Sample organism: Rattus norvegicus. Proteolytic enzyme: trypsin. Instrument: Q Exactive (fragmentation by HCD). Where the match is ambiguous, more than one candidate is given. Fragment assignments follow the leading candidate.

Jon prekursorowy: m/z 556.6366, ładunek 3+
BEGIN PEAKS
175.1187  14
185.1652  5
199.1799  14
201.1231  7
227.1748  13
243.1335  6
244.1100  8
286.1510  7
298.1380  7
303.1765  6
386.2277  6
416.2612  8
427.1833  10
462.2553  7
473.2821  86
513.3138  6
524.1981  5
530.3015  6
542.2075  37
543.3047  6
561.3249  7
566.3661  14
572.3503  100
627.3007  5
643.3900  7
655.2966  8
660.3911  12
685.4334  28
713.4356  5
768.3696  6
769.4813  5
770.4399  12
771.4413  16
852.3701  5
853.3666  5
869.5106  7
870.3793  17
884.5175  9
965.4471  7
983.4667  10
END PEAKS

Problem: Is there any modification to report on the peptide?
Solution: No, there is none to report.

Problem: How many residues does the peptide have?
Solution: It has 15 residues.

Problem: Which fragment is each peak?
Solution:
y1 +R 175.1187
y2 +Q 303.1765
y3 +L 416.2612
y4 +G 473.2821
y5 +V 572.3503
y6 +I 685.4334
b2 +LS 201.1231
b8 870.3793
b9 +L 983.4667
y2-17 286.1510
b8-18 852.3701
b9-18 965.4471
internal-LI-28 199.1799
internal-LI 227.1748
internal-PAE 298.1380
internal-PAEE 427.1833
internal-PAEED 542.2075
internal-PAEEDL 655.2966
b8-18 isotope 853.3666

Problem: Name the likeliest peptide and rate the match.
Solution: LSQPAEEDLIVGLQR
Estimated probability: 99%
Not ruled out: none in contention

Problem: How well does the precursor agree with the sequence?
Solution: The mass error is -0.6 ppm, as the calculated m/z is 556.6369.